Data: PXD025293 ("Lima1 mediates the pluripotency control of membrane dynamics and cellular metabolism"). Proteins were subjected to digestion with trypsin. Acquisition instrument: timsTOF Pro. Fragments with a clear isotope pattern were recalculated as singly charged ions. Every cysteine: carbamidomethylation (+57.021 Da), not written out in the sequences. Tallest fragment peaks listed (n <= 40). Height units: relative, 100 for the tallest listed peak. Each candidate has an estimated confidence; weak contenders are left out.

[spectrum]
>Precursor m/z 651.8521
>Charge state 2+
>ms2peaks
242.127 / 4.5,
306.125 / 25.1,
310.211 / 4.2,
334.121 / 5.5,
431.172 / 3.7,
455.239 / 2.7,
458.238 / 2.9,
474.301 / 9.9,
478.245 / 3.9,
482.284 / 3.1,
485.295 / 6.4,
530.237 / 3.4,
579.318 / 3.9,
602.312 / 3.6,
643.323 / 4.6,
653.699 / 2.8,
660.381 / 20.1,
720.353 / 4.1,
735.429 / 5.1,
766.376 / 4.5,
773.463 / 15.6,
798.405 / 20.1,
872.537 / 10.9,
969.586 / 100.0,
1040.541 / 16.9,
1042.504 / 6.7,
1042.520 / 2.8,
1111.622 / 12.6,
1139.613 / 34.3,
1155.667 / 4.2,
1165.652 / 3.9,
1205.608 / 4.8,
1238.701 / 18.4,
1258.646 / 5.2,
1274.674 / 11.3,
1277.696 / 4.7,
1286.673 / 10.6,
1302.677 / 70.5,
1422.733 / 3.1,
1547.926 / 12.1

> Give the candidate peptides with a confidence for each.
M(+15.99)WPVLWTVVR (high)

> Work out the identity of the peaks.
969.586 -> y8+; 306.125 -> a2+; 660.381 -> y5+; 773.463 -> y6+; 872.537 -> y7+; 474.301 -> y4+; 485.295 -> y8++; 334.121 -> b2+; 643.323 -> b5+; 310.211 -> internal-PVL; 1155.667 -> y9+; 431.172 -> b3+; 530.237 -> b4+

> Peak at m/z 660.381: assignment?
The signal at m/z 660.381 is annotated y5+: the last 5 residues (WTVVR), charge 1+.

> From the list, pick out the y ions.
y4, y5, y6, y7, y8 and y9.

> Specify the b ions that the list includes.
b2, b3, b4 and b5.

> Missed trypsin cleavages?
Missed cleavages: none.